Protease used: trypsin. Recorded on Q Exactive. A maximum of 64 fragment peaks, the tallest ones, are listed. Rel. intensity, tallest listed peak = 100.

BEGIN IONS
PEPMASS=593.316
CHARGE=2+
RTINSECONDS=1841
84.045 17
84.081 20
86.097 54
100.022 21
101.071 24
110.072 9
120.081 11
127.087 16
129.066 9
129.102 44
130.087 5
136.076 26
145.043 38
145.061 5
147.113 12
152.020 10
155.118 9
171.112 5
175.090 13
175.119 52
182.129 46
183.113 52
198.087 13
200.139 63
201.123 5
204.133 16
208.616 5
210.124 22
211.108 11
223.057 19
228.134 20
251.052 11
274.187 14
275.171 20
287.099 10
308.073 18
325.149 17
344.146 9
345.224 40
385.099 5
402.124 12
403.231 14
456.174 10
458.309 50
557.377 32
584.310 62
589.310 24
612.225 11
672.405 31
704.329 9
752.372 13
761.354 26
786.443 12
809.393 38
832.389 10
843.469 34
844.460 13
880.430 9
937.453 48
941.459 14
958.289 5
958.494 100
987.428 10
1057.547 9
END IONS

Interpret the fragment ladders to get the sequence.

The precursor has m/z 593.316 and charge 2+, which gives a neutral mass of 1184.617 Da.

y ions, from the C-terminus, starting at water plus a proton (19.018):
y1 175.119: +156.101 = R
y2 274.187: +99.068 = V
y3 345.224: +71.037 = A
y4 458.309: +113.085 = L/I
y5 557.377: +99.068 = V
y6 672.405: +115.028 = D
y7 786.443: +114.038 = N
y8 843.469: +57.026 = G
y9 958.494: +115.025 = D
Between the last y ion and the whole peptide (MH+): 227.13 = a gap that fits A + R, or L/I + N, or Q + V (order open)

The steps fix (227.13 Da)DGNDVLAVR, where a mass stands for residues that they leave open. Mass does not tell L from I, so L stands for either.

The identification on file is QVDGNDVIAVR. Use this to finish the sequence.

QV accounts for the 227.13 gap (calc. 227.127).
Total: 1184.615 Da calculated, 1184.617 Da from the precursor.

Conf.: 99%
Labelled peaks:
ion	m/z
Imm-Q-NH3	84.045
Imm-L/I	86.097
a1	101.071
internal-AV	171.112
y1	175.119
a2	200.139
b2-H2O	210.124
b2-NH3	211.108
b2	228.134
y2	274.187
internal-DGN	287.099
b3-H2O	325.149
y3	345.224
internal-DGND	402.124
y4	458.309
y5	557.377
precursor-H2O(2+)	584.310
b6-NH3	612.225
y6	672.405
y7	786.443
y8	843.469
y9-NH3	941.459
y9	958.494